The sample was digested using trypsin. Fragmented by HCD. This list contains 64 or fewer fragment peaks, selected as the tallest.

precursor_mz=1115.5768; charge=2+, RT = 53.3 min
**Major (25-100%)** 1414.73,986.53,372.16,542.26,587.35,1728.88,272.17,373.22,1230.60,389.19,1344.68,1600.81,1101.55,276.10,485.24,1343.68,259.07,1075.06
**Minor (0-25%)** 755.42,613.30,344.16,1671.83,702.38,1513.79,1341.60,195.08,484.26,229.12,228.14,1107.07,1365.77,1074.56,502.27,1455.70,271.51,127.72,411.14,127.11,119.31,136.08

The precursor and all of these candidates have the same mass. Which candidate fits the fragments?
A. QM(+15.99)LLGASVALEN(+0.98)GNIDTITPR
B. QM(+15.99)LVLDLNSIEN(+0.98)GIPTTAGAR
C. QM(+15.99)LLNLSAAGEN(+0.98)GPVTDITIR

The answer is QM(+15.99)LLGASVALEN(+0.98)GNIDTITPR, option A. Totals of matched b and y ions: 16 for A, 2 for B and 6 for C.

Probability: 99%
Labelled peaks:
* 228.14 = int NI
* 229.12 = int ID
* 259.07 = b2-NH3
* 272.17 = y2
* 276.10 = b2
* 372.16 = b3-NH3
* 373.22 = y3
* 389.19 = b3
* 484.26 = b4-H2O
* 485.24 = b4-NH3
* 502.27 = b4
* 542.26 = b5-NH3
* 587.35 = y5
* 613.30 = b6-NH3
* 702.38 = y6
* 986.53 = y9
* 1101.55 = y10
* 1107.07 = prec-NH3++
* 1230.60 = y11
* 1343.68 = y12
* 1344.68 = y12 iso1
* 1414.73 = y13
* 1513.79 = y14
* 1600.81 = y15
* 1671.83 = y16
* 1728.88 = y17